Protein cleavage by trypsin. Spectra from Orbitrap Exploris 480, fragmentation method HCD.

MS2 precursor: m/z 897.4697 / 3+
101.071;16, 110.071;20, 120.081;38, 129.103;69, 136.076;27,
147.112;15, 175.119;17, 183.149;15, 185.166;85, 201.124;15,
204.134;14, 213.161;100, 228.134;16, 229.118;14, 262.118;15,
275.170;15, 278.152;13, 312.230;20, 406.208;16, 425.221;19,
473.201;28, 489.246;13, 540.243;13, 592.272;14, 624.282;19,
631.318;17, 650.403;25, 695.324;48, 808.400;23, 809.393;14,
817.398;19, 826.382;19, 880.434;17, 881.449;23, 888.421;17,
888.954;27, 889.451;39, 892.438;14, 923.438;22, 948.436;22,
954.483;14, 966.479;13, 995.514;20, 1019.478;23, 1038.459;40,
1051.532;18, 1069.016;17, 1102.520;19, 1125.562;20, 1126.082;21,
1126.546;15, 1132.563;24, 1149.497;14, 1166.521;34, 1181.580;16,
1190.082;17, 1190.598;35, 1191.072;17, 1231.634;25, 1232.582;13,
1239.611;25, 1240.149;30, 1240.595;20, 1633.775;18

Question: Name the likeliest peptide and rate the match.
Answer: VLVENFNIKPIGTVQDDIAAM[Oxidation]MAGK, probable; else VLVENFNIKPIGTVQDDIAAMM[Oxidation]AGK, unlikely
Too few site-determining ions to place the modification firmly.

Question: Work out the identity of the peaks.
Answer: 101.071 imm. Q; 120.081 imm. F; 129.103 y1-18; 147.112 y1; 185.166 a2; 201.124 internal-TV; 204.134 y2; 213.161 b2; 228.134 internal-NI; 229.118 internal-VE; 262.118 internal-NF; 275.170 y3; 312.230 b3; 406.208 y4; 489.246 y5-64; 624.282 y6; 631.318 y7-64; 695.324 y7; 808.400 y8; 817.398 y16(2+); 881.449 y17(2+); 923.438 y9; 1038.459 y10; 1102.520 y11-64; 1125.562 y21(2+); 1149.497 y11-17; 1166.521 y11; 1181.580 y22-17(2+); 1190.082 y22(2+); 1239.611 y23(2+); 1633.775 y16

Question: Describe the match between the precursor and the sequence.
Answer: By calculation the m/z is 897.4679, which means an error of +2.0 ppm.

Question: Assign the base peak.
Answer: What appears at m/z 213.161 is b2, namely the first 2 residues (VL), charge 1+.

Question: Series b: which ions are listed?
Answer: b2 and b3.